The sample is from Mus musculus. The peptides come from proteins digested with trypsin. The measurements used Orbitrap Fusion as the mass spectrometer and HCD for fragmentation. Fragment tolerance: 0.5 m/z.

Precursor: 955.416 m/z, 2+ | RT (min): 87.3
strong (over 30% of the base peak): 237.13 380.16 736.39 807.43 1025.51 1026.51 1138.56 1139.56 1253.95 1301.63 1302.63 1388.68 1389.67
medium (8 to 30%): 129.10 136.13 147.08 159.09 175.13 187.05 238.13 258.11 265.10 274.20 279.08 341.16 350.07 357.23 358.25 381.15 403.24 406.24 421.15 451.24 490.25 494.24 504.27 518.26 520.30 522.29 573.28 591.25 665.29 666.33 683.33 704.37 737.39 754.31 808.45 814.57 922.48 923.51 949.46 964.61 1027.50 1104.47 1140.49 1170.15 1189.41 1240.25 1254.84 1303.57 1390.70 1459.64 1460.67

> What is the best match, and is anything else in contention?
TYDAASYLCDAAFDEVR
Certainty: 99%

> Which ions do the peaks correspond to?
[(1025.51, "y9"), (1138.56, "y10"), (380.16, "b3"), (237.13, "a2"), (1388.68, "y12"), (1139.56, "y10 13C"), (1301.63, "y11"), (1026.51, "y9 13C"), (1302.63, "y11 13C"), (807.43, "y7"), (736.39, "y6"), (451.24, "b4"), (922.48, "y8"), (265.10, "b2"), (403.24, "y3"), (136.13, "imm(Y)"), (175.13, "y1"), (808.45, "y7 13C"), (504.27, "b5-H2O"), (665.29, "y5"), (1460.67, "y13 13C"), (1459.64, "y13"), (381.15, "b3 13C"), (518.26, "y4"), (274.20, "y2"), (522.29, "b5"), (737.39, "y6 13C"), (754.31, "b7-H2O"), (923.51, "y8 13C"), (814.57, "y15-H2O^2"), (591.25, "b6-H2O"), (666.33, "y5 13C"), (494.24, "a5")]